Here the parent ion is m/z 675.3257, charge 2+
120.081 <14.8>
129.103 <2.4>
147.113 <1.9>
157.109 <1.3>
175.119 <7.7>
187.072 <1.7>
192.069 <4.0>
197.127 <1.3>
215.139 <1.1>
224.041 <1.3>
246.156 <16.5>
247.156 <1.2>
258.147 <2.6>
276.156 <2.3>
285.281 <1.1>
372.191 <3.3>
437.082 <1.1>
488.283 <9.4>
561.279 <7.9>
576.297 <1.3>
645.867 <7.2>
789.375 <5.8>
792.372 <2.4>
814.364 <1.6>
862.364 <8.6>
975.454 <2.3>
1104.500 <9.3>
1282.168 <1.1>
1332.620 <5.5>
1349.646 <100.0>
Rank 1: RAFADGEDLEAR - 90%
Modifications: none | Share of listed intensity explained: 81% | Bond coverage: 5 of 11 | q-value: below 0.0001 | Measured neutral mass: 1348.637 Da
Labelled peaks: 120.08 is Imm-F | 157.11 is y1-H2O | 175.12 is y1 | 246.16 is y2 | 488.28 is y4 | 561.28 is b5 | 789.38 is y7 | 862.36 is b8 | 975.45 is b9 | 1104.50 is b10 | 1349.65 is prec

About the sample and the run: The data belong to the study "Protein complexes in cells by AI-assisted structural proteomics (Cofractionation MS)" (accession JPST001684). Sample: Bacillus subtilis subsp. subtilis str. 168. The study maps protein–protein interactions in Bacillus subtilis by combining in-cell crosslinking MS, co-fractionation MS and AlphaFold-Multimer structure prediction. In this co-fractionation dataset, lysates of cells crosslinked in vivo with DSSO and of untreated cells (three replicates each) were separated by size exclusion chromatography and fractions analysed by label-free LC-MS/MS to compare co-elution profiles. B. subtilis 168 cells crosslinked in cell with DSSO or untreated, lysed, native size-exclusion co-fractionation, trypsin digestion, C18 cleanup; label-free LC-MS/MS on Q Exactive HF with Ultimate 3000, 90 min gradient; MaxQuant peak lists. Protease for the digest: trypsin.